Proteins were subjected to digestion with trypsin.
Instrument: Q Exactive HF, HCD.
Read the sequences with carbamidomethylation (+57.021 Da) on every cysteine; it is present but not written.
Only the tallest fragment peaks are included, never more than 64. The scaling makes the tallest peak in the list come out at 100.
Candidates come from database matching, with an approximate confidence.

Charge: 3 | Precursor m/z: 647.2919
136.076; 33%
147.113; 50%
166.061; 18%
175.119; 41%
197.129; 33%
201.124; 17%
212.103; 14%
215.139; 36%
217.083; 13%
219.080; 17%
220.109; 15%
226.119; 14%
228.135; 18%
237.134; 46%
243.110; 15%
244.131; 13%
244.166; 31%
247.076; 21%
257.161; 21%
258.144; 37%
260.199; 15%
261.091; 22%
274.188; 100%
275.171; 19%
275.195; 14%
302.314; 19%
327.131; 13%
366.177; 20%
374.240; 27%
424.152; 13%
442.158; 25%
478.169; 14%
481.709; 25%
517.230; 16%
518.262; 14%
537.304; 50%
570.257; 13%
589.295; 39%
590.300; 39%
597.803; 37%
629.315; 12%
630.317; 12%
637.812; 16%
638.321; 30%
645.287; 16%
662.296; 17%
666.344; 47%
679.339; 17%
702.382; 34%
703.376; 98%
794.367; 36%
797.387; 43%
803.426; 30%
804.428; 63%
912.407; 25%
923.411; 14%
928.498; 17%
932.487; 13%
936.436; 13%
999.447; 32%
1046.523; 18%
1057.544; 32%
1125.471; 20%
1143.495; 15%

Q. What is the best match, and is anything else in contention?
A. EIKPNDDESDMEYVQK
Assignment confidence: 99%
Alternatives: none found

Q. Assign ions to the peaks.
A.
* 537.30 = y(4)
* 147.11 = y(1)
* 666.34 = y(5)
* 797.39 = y(6)
* 258.14 = y(2)-17
* 794.37 = b(7)-18
* 215.14 = a(2)
* 136.08 = Imm-Y
* 999.45 = y(8)
* 374.24 = y(3)
* 442.16 = int(PNDD)
* 912.41 = y(7)
* 257.16 = y(2)-18
* 1125.47 = b(10)-18
* 275.17 = y(2)
* 679.34 = b(6)-18
* 1143.50 = b(10)
* 923.41 = b(8)-18
* 327.13 = int(PND)
* 424.15 = int(MEY)

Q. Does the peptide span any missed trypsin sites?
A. None were missed.

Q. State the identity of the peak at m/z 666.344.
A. What appears at m/z 666.344 is y(5), namely the last 5 residues (EYVQK), charge 1+.

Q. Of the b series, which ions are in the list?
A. b10.